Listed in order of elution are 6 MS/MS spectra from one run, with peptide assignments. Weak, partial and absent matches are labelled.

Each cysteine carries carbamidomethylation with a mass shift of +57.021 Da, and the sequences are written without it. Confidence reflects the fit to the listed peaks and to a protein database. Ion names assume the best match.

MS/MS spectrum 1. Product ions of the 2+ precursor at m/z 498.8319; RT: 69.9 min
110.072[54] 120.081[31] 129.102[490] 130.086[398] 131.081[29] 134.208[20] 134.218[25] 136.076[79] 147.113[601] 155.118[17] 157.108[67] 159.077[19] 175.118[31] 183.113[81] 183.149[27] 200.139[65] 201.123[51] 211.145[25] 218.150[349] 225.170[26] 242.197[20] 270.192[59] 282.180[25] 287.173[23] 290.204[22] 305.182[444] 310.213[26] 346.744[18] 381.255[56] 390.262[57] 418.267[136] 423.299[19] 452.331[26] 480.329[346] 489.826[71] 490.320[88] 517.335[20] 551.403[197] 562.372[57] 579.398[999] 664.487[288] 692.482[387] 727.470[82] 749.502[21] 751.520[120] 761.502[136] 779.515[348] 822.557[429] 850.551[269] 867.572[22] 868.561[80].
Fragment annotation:
y1 +K	147.113
y3 +GT	305.182
y4 +L	418.267
y5 +V	517.335
b2 +LP	211.145
b4 +RL	480.329
b5 +V	579.398
b5²⁺	290.204
b6 +L	692.482
b6²⁺	346.744
b7 +G	749.502
b8 +T	850.551
y1-H2O	129.102
y1-NH3	130.086
y3-H2O	287.173
y4-NH3²⁺	201.123
b5-NH3	562.372
a2	183.149
a4	452.331
a5	551.403
a6	664.487
a8	822.557
precursor-H2O²⁺	489.826
precursor-NH3²⁺	490.320
internal GT-CO	131.081
internal GT	159.077
internal RL-CO	242.197
internal RL	270.192
Peptide candidates:
  LPRLVLGTK (confidence 0.65)
Neutral mass: 995.649 Da

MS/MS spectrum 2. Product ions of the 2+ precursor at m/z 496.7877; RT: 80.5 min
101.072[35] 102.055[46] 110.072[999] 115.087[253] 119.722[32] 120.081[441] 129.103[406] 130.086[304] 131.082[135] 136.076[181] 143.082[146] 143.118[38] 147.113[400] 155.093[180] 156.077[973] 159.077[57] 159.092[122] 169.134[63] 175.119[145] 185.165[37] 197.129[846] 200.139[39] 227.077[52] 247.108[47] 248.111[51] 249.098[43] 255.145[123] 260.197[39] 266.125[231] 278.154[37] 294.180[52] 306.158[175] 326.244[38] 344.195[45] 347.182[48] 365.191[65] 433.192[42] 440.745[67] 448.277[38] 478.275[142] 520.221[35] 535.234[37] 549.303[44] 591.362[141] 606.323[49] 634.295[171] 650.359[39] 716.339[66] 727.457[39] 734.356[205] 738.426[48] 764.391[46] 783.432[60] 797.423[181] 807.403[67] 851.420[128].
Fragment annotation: nothing assigned
Peptide candidates: no confident match
Neutral mass: 991.561 Da

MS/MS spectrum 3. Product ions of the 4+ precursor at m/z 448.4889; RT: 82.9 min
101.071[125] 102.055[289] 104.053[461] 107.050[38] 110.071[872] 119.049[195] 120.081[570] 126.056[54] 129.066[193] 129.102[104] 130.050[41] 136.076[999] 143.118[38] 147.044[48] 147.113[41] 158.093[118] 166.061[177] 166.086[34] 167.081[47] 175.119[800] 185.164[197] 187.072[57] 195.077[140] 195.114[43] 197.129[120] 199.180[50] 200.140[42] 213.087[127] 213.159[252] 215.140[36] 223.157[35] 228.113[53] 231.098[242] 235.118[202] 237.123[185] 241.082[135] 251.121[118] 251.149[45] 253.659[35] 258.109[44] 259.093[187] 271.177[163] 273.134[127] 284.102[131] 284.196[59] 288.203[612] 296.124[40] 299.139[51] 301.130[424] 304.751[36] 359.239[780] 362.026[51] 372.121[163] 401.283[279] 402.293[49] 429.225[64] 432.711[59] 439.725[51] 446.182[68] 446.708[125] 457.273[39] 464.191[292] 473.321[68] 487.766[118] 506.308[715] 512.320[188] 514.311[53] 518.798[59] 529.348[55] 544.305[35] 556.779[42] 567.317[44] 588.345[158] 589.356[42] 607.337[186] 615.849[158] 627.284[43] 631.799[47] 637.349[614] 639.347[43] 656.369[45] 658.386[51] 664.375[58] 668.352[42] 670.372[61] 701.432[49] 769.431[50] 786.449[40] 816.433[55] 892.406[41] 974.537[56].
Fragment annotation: nothing assigned
Peptide candidates: unidentified
Neutral mass: 1789.926 Da

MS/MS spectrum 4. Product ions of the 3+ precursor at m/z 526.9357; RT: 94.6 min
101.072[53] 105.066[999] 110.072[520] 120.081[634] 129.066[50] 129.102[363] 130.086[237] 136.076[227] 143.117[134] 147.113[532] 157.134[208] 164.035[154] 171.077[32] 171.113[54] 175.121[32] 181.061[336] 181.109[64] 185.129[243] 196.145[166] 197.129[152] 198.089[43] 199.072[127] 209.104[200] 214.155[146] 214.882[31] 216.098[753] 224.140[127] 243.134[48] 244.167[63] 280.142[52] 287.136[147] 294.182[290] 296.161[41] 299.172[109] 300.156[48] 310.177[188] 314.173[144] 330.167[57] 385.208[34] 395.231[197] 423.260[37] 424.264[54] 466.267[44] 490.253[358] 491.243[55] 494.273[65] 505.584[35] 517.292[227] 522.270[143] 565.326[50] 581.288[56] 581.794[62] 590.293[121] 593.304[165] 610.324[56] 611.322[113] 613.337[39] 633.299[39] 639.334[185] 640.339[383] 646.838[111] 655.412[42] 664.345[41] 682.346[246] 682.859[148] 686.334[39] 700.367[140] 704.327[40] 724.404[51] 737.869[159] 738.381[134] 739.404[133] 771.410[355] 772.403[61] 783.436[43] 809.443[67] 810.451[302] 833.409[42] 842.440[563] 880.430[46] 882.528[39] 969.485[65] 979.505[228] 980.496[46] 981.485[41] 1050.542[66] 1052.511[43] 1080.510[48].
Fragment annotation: nothing assigned
Peptide candidates: no reliable match
Neutral mass: 1577.785 Da

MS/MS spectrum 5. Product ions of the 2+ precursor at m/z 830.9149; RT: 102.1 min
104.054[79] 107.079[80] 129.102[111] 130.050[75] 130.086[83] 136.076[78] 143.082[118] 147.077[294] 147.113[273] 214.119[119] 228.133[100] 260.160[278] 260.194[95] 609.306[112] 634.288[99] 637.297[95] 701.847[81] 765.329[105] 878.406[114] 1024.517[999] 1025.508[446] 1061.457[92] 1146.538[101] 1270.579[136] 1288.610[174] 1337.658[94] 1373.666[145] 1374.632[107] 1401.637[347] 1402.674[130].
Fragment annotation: nothing assigned
Peptide candidates: no reliable match
Neutral mass: 1659.815 Da

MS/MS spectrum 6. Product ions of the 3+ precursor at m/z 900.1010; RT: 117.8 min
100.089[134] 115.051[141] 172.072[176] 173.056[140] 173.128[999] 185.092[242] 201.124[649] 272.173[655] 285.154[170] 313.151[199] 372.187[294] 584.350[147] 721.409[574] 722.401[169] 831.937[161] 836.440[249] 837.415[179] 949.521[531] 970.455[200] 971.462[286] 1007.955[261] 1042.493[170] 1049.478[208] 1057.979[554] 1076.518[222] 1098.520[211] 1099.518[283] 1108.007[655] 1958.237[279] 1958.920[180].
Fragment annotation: nothing assigned
Peptide candidates: no reliable match
Neutral mass: 2697.281 Da

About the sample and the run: The peptides result from digestion with trypsin. What were the spectra measured on? Q Exactive.